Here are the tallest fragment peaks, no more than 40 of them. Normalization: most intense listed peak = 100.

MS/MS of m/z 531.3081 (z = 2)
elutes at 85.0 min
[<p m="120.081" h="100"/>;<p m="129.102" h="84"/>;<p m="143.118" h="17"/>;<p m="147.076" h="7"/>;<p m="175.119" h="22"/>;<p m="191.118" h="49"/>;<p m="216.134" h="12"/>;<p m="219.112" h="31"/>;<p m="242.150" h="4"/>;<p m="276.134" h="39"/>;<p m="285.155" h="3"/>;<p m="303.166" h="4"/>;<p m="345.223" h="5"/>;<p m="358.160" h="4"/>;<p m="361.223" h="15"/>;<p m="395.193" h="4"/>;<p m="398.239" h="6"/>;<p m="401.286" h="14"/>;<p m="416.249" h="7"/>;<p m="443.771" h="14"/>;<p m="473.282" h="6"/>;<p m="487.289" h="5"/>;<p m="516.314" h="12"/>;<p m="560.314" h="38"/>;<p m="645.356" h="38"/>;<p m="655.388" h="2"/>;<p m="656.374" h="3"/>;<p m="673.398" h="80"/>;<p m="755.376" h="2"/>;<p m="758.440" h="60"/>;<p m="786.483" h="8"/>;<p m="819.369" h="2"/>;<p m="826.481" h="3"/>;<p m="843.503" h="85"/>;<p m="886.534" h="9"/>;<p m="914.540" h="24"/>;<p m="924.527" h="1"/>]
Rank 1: FAGILSQGLR
Est. probability: 0.99
Chemical formula: C48H80N14O13
Precursor error: -1.2 ppm
Matched intensity: 61%
Backbone bonds with an ion: 8 of 9
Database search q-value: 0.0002
Protein: Poly [ADP-ribose] polymerase 1 (PARP1, P09874)
Residues: 869-878
Measured neutral mass: 1060.602 Da
Residues whose order the peaks leave open: G8-L9
Peak annotations: y1 at 175.119; y3 at 345.223; y4 at 473.282; y5 at 560.314; y6 at 673.398; y7 at 786.483; y8 at 843.503; y9 at 914.540; b2 at 219.112; b3 at 276.134; y6-H2O at 655.388; y6-NH3 at 656.374; y8-NH3 at 826.481; a2 at 191.118; int. AGI at 242.150; imm. F at 120.081

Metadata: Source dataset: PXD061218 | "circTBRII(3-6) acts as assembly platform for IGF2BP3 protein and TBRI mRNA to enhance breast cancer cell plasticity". Species of origin: Homo sapiens. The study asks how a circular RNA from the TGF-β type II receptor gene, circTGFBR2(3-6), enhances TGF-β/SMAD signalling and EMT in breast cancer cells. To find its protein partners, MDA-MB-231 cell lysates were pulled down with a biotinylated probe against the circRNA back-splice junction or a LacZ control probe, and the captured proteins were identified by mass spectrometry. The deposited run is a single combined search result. Sample conditions: strain: MDA-MB-231; material: cell lysate; extract: RNA pull-down with biotinylated antisense probe, on-bead tryptic digest. The proteins underwent trypsin digestion. The instrument was Orbitrap Exploris 480, and the fragmentation method was HCD.